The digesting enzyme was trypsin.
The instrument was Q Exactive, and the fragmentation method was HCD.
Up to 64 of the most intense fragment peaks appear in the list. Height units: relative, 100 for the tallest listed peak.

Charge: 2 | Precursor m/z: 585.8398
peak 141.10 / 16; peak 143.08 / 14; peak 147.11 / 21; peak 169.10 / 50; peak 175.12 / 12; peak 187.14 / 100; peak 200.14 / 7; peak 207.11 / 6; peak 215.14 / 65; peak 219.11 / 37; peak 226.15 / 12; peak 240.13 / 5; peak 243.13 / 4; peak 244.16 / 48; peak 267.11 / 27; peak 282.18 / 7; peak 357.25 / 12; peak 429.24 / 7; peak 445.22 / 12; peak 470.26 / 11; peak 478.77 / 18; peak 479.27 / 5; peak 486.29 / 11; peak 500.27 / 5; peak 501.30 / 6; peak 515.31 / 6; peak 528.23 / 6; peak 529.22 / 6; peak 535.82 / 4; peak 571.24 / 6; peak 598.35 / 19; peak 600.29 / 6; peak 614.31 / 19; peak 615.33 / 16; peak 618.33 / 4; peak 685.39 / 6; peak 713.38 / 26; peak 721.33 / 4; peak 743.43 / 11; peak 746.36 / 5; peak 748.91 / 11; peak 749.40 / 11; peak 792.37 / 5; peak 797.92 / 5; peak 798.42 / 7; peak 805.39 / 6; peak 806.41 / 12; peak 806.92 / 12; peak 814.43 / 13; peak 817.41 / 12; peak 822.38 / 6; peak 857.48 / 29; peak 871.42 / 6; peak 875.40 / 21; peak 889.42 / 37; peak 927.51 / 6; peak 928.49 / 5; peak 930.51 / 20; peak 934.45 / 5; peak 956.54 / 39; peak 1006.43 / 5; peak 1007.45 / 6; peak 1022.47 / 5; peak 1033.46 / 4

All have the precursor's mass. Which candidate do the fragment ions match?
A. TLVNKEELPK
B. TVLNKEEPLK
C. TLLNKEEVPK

A (TLVNKEELPK). Matched b and y ions by option: 14 for A, 9 for B and 6 for C.

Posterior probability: 0.99
Annotation: 147.11 = y1 +K, 244.16 = y2 +P, 357.25 = y3 +L, 486.29 = y4 +E, 615.33 = y5 +E, 743.43 = y6 +K, 857.48 = y7 +N, 429.24 = y7(2+), 956.54 = y8 +V, 478.77 = y8(2+), 215.14 = b2 +TL, 685.39 = b6, 814.43 = b7 +E, 927.51 = b8 +L, 226.15 = y2-18, 470.26 = y8-17(2+), 187.14 = a2, 243.13 = EL internal, 500.27 = KEEL internal